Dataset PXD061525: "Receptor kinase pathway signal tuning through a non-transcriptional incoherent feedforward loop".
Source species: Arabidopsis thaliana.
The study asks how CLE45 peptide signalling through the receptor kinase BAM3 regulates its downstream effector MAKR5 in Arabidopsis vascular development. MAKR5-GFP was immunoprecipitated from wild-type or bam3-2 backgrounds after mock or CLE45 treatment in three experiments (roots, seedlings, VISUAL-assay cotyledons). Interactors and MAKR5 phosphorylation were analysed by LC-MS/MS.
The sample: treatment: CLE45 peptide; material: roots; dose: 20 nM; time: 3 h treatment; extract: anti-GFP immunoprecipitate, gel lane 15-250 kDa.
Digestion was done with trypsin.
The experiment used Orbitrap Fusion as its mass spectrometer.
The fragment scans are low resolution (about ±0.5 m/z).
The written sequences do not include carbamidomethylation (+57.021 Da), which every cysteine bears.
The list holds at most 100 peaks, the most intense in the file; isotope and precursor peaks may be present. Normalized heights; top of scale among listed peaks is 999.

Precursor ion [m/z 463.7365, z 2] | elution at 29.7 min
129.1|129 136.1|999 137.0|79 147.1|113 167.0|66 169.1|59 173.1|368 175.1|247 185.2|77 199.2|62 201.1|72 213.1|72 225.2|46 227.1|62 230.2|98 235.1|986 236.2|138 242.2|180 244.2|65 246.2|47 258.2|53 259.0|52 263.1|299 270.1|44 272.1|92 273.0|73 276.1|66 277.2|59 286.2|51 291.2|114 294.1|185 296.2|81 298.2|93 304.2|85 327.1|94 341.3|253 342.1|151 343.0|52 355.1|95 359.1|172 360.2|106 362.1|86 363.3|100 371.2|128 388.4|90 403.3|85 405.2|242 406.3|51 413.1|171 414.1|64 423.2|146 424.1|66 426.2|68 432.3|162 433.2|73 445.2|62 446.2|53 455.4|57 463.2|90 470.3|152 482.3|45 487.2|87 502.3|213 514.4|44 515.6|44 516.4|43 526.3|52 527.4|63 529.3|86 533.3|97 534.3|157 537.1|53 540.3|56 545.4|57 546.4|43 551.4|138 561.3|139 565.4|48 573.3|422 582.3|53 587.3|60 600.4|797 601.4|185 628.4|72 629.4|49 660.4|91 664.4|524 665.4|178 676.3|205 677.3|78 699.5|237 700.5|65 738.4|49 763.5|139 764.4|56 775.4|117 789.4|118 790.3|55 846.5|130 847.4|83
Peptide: YVLQEM(+15.99)K
Estimated confidence: 99%
Formula: C41H67N9O13S
Intensity explained: 23%
Backbone bonds with an ion: 5 of 6
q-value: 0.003
Protein: Pentatricopeptide repeat-containing protein At5g46580, chloroplastic (At5g46580, Q9LS25)
Taxon: Arabidopsis thaliana
Precursor neutral mass: 925.458 Da
Fragment ions: 147.1 y1; 294.1 y2; 423.2 y3; 551.4 y4; 664.4 y5; 263.1 b2; 129.1 y1-H2O; 405.2 y3-H2O; 487.2 b4-NH3; 235.1 a2; 406.3 y3-H2O 13C; 665.4 y5 13C